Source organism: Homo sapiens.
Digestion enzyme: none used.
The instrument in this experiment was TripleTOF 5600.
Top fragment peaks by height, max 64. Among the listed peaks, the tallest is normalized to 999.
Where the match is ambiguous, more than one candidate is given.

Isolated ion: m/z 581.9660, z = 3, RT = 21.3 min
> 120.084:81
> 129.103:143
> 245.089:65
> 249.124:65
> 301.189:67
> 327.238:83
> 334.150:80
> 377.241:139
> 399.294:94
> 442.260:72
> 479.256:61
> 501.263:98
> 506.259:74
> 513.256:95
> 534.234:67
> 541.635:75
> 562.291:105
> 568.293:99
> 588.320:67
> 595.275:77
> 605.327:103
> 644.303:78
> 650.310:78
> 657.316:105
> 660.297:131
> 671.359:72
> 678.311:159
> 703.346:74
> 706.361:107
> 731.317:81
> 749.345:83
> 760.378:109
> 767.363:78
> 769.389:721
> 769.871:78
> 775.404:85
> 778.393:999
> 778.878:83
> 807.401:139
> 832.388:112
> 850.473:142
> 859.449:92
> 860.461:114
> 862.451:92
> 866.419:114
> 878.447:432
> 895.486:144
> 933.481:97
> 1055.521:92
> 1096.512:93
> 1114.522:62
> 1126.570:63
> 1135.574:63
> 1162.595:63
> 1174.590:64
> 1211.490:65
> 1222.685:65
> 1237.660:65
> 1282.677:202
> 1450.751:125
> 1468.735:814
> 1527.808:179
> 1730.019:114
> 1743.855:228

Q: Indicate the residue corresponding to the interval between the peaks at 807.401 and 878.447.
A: The peaks are 71.046 apart, matching alanine (A) with residue mass 71.037.

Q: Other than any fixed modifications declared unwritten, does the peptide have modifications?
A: No reportable modification.

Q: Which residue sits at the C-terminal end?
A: It is glycine (G).

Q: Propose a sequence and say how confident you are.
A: KVVDYTTAKEFADSLG
How sure: 0.99

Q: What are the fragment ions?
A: y8 = 866.419; b3 = 327.238; b4 = 442.260; b5 = 605.327; b6 = 706.361; b7 = 807.401; b8 = 878.447; b10 = 1135.574; b10^2+ = 568.293; b11 = 1282.677; b13 = 1468.735; b14^2+ = 778.393; b5-NH3 = 588.320; b8-H2O = 860.461; b13-H2O = 1450.751; b14-H2O^2+ = 769.389; b14-NH3^2+ = 769.871; parent = 1743.855; int(TAK) = 301.189